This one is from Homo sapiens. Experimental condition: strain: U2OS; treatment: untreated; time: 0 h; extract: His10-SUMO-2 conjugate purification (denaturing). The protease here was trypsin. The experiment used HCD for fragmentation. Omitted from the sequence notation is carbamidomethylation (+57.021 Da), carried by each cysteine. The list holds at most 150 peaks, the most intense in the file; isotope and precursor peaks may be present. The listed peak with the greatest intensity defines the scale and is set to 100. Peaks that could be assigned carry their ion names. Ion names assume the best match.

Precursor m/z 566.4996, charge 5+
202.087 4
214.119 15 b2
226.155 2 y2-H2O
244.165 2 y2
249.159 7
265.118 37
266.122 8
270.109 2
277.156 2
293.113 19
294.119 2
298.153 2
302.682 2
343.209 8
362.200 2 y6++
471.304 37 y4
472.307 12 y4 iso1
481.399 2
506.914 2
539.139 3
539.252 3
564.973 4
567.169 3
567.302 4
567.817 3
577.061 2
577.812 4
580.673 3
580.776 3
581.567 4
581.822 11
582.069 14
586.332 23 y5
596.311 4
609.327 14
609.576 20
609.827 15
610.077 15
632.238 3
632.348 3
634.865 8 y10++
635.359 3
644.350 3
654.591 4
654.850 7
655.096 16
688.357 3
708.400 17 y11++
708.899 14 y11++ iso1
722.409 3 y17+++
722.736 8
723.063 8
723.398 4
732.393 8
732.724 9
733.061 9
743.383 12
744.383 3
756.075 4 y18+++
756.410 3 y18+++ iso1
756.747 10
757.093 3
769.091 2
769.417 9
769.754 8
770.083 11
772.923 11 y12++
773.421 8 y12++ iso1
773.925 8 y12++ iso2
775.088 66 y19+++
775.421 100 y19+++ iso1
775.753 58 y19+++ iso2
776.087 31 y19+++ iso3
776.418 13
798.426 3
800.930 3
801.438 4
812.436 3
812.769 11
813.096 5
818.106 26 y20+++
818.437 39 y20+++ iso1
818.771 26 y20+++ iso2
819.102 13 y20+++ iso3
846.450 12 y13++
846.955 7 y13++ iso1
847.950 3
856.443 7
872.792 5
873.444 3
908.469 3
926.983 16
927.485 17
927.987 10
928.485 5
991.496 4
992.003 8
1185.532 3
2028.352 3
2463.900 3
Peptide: [Carbamyl]-GLYEGTGRLFFEFYRLLHDARPK
Posterior probability: 99%
Modified residues: carbamylation on the N-terminus
Chemical formula: C132H194N36O34
Error: +2.0 ppm
Cleavages seen: 13 of 22
Observed mass: 2827.462 Da
Order not fixed by the main ion series: G1-L2, G7-F10, Y14-L17, A20-R21, P22-K23